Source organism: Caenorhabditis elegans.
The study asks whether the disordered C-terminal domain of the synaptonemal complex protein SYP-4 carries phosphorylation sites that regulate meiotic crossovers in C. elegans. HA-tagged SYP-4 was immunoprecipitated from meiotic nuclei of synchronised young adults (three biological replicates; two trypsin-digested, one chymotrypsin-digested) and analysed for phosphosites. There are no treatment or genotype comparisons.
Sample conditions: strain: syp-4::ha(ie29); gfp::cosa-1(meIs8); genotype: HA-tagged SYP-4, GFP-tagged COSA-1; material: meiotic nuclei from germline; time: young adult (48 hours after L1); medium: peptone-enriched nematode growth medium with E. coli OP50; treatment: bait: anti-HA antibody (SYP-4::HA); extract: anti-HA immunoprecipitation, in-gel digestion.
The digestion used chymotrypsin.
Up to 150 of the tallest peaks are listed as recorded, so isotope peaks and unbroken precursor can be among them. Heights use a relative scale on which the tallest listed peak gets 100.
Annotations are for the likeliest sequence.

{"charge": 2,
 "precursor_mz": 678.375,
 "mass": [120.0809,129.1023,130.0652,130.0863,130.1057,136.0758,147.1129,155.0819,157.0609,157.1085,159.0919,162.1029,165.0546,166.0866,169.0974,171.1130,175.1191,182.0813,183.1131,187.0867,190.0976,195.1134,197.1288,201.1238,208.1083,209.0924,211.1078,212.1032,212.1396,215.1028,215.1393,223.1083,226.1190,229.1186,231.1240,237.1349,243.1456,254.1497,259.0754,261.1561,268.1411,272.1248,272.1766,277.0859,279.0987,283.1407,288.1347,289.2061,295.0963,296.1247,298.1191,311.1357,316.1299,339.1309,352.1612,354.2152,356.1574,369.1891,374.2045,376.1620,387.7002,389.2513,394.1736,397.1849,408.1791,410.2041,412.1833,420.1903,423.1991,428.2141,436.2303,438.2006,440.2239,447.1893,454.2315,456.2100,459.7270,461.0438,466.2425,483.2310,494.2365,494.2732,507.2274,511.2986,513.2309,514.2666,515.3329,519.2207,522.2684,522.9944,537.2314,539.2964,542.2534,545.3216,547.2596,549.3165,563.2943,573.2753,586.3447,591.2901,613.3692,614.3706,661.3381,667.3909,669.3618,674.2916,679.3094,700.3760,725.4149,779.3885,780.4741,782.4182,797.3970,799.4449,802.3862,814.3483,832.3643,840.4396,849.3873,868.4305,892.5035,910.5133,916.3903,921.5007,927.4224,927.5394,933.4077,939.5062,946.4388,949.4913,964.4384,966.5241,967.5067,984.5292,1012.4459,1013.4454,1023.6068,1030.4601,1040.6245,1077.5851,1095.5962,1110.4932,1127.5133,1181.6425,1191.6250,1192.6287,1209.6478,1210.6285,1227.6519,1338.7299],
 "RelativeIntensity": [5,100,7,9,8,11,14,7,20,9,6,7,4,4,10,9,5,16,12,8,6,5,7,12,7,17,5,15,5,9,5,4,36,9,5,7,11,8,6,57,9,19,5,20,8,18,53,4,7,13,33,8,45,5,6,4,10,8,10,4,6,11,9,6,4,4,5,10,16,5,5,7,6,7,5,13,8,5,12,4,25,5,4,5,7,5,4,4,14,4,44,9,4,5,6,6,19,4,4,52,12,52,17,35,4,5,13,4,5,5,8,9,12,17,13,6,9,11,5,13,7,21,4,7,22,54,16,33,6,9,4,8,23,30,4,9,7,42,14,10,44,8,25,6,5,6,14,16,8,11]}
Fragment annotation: y1-H2O = 129.1023 | y1-NH3 = 130.0863 | y1-H2O isotope = 130.1057 | y1 = 147.1129 | Imm-W = 159.0919 | y2-H2O = 243.1456 | y2 = 261.1561 | a2 = 288.1347 | b2-H2O = 298.1191 | b2 = 316.1299 | internal PRD = 369.1891 | y3 = 389.2513 | internal PRDA = 440.2239 | b9-H2O++ = 539.2964 | internal PRDAVK = 667.3909 | b6-H2O = 779.3885 | b6 = 797.3970 | a7 = 840.4396 | b7 = 868.4305 | y8-NH3 = 910.5133 | y8 = 927.5394 | a8 = 939.5062 | b8-H2O = 949.4913 | b8 = 967.5067 | y9 = 1040.6245 | b9-H2O = 1077.5851 | b9 = 1095.5962 | a10 = 1181.6425 | b10-H2O = 1191.6250 | b10-H2O isotope = 1192.6287 | b10 = 1209.6478
Candidates, best first:
  EWIPRDAVKNK: 99%
Mods: none | Chemical formula: C61H98N18O17 | Share of listed intensity explained: 36% | Bonds covered: 7 of 10 | Protein: Translocon-associated protein subunit alpha (trap-1, Q95XT5) | Residues: 227-237 | Cleavage: one end was not made by the enzyme | Stretches of unproven order: E1-W2, P4-D6